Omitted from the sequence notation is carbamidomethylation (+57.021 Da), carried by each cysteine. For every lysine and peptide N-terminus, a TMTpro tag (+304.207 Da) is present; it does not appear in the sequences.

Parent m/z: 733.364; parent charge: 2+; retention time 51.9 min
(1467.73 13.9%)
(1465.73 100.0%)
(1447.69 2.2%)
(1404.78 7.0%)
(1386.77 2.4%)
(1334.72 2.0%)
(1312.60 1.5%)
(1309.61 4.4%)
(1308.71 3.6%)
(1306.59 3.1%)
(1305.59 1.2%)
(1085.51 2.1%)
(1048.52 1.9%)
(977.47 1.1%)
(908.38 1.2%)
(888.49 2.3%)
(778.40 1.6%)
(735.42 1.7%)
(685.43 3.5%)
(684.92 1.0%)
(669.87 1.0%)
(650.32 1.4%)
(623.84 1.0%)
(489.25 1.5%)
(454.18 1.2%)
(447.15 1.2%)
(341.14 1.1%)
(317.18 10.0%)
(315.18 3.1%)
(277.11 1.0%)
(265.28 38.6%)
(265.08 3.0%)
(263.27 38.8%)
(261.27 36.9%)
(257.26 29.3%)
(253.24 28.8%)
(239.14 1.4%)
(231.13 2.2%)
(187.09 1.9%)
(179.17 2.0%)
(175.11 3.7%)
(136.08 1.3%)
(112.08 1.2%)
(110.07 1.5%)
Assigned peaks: [(489.25, "y(4)"), (650.32, "b(4)"), (778.40, "b(5) +Q"), (977.47, "b(7) +QA"), (1048.52, "b(8) +A"), (1465.73, "precursor")]
Candidate: GGCAQQAAGWR (0.90)
Mods: only the fixed ones | Chemical formula: C55[13C]7H97N19[15N]2O18S | Intensity explained: 29% | Backbone bonds with an ion: 4 of 10 | From protein: RNA binding motif protein 6 (Rbm6, A0A8C2MIY9) | Protein positions: 1052-1062 | Protein's organism: Cricetulus griseus | Stretches of unproven order: G1-A4, Q6-A7, G9-R11

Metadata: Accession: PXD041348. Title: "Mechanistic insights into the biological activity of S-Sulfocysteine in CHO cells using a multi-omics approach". The analysed material came from Cricetulus griseus. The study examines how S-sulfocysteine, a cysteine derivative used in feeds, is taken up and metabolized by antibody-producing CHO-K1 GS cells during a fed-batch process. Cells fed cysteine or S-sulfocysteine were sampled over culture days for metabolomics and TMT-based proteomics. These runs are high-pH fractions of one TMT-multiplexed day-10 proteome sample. Sample details: run type: fraction series; strain: CHO-K1 GS; material: cells; extract: tryptic peptides, high pH reversed-phase fraction; fraction: fraction 3. The digesting enzyme was trypsin. The experiment used timsTOF Pro as its mass spectrometer.